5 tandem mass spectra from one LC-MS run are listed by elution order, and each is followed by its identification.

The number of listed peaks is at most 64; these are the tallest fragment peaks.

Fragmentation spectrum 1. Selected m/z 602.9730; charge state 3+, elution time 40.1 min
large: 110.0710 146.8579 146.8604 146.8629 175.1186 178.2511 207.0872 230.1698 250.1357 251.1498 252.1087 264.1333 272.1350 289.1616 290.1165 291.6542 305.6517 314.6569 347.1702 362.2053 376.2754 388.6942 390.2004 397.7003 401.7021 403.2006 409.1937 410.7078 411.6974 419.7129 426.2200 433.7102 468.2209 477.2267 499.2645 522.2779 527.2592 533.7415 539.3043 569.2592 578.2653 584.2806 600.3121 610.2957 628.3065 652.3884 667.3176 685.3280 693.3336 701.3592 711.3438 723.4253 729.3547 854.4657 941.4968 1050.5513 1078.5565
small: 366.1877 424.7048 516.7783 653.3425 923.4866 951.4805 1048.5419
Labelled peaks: y1 = 175.1186, y2 = 289.1616, y3 = 426.2200, y4 = 539.3043, y5 = 652.3884, y6 = 723.4253, y7 = 854.4657, y8 = 941.4968, y9 = 1078.5565, b1 = 390.2004, b2 = 527.2592, b2^2 = 264.1333, b3 = 628.3065, b3^2 = 314.6569, b4 = 729.3547, b5^2 = 433.7102, b6^2 = 477.2267, b8^2 = 578.2653, y2-NH3 = 272.1350, y3-NH3 = 409.1937, y4-NH3 = 522.2779, y8-H2O = 923.4866, b3-H2O = 610.2957, b3-H2O^2 = 305.6517, b4-H2O = 711.3438, b5-H2O^2 = 424.7048, b6-H2O^2 = 468.2209, b7-H2O^2 = 533.7415, b8-H2O^2 = 569.2592, a2 = 499.2645, a3 = 600.3121, a4 = 701.3592, internal IH = 251.1498, internal HN = 252.1087, internal SMA = 290.1165, internal SMAL = 403.2006, imm. H = 110.0710, intact tag = 230.1698
Suggested sequence: (+229.16)-C(+57.02)HTTHSMALIHNR - firm

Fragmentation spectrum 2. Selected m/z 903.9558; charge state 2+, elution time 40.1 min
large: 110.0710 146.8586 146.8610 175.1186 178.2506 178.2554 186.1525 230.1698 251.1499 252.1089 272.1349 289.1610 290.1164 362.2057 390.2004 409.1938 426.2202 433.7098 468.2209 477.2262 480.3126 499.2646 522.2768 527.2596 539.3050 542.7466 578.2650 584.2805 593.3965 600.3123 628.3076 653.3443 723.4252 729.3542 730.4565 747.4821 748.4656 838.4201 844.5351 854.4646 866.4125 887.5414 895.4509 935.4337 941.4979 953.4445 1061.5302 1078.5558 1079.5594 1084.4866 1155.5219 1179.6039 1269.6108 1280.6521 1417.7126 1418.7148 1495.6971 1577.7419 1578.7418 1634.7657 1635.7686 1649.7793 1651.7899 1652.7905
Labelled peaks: y1 = 175.1186, y2 = 289.1610, y3 = 426.2202, y4 = 539.3050, y6 = 723.4252, y7 = 854.4646, y8 = 941.4979, y9 = 1078.5558, y10 = 1179.6039, y11 = 1280.6521, y12 = 1417.7126, b1 = 390.2004, b2 = 527.2596, b3 = 628.3076, b4 = 729.3542, b5 = 866.4125, b6 = 953.4445, b6^2 = 477.2262, b7 = 1084.4866, b7^2 = 542.7466, b8 = 1155.5219, b8^2 = 578.2650, y2-NH3 = 272.1349, y3-NH3 = 409.1938, y4-NH3 = 522.2768, y9-NH3 = 1061.5302, b6-H2O = 935.4337, b6-H2O^2 = 468.2209, a2 = 499.2646, a3 = 600.3123, a5 = 838.4201, internal IH = 251.1499, internal HN = 252.1089, internal SMA = 290.1164, imm. H = 110.0710, intact tag = 230.1698, y9 M+1 = 1079.5594
Suggested sequence: (+229.16)-C(+57.02)HTTHSMALIHNR - firm

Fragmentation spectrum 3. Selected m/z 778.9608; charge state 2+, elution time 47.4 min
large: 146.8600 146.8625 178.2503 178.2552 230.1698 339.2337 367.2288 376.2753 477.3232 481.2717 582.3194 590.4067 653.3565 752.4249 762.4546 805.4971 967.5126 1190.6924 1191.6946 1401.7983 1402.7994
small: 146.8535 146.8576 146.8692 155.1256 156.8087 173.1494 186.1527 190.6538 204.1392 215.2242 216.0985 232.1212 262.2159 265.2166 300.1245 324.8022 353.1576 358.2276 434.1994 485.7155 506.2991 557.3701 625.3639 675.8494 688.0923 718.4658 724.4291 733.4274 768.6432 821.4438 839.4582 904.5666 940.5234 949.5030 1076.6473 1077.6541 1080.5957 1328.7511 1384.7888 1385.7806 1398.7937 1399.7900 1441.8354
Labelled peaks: y1 = 376.2753, y2 = 477.3232, y3 = 590.4067, y4 = 718.4658, y5 = 805.4971, y6 = 904.5666, y8 = 1076.6473, y9 = 1190.6924, b1 = 367.2288, b2 = 481.2717, b3 = 582.3194, b4 = 653.3565, b5 = 752.4249, b6 = 839.4582, b7 = 967.5126, b8 = 1080.5957, b6-H2O = 821.4438, b7-H2O = 949.5030, a1 = 339.2337, a4 = 625.3639, a5 = 724.4291, intact tag = 230.1698, y8 M+1 = 1077.6541, y9 M+1 = 1191.6946
Suggested sequence: (+229.16)-HNTAVSQLTK(+229.16) - firm

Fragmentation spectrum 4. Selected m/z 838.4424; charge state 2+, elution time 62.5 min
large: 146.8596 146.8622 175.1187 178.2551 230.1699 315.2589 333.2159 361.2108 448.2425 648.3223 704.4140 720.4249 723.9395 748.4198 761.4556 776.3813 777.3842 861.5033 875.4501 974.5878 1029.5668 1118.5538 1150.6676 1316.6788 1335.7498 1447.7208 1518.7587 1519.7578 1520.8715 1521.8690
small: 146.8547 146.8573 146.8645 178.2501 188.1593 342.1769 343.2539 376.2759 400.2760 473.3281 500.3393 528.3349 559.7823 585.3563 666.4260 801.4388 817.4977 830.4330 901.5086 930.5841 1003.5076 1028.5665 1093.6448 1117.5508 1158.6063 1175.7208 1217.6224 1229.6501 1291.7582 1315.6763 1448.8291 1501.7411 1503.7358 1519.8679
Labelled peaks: y1 = 175.1187, y6 = 801.4388, y8 = 1028.5665, y11 = 1315.6763, b1 = 361.2108, b2 = 448.2425, b4 = 648.3223, b5 = 776.3813, b6 = 875.4501, b7 = 1003.5076, b8 = 1117.5508, a1 = 333.2159, intact tag = 230.1699
Suggested sequence: (+229.16)-MSAEQVQNVWVR - firm

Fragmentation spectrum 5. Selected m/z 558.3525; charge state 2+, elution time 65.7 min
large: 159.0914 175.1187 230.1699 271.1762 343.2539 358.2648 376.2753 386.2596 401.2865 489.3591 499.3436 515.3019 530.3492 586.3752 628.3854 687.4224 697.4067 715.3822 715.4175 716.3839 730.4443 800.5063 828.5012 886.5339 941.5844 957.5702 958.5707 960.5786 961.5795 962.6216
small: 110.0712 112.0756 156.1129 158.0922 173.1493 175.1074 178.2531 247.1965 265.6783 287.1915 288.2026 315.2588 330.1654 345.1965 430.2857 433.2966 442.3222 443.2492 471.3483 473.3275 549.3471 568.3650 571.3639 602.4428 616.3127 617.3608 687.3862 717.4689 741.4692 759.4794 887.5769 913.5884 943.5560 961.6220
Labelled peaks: y1 = 175.1187, y2 = 288.2026, y6 = 730.4443, b1 = 287.1915, b2 = 386.2596, b3 = 515.3019, b4 = 628.3854, b5 = 741.4692, b6 = 828.5012, b7 = 941.5844, y1-NH3 = 158.0922, y2-NH3 = 271.1762, a2 = 358.2648, a6 = 800.5063, a7 = 913.5884, precursor-H2O^2 = 549.3471, internal EILS = 443.2492, intact tag = 230.1699
Suggested sequence: (+229.16)-GVEILSLR - firm

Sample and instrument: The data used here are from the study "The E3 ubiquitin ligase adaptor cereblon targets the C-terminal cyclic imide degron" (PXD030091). Species listed for the study: Homo sapiens and Bos taurus. The study maps C-terminal cyclic imide post-translational modifications in proteins and tests whether the E3 ligase adaptor cereblon recognises them as degrons. Proteomes of tissues (red blood cells, bovine lens) and human cell lines were profiled by TMT-labelled quantitative proteomics to see how cereblon regulates these modifications globally. Experimental condition: strain: MM.1S; material: cultured cells; extract: tryptic peptides, high-pH reversed-phase fraction; fraction: 14. Digestion enzyme: trypsin. MS/MS on Orbitrap Fusion Lumos, fragmentation by HCD.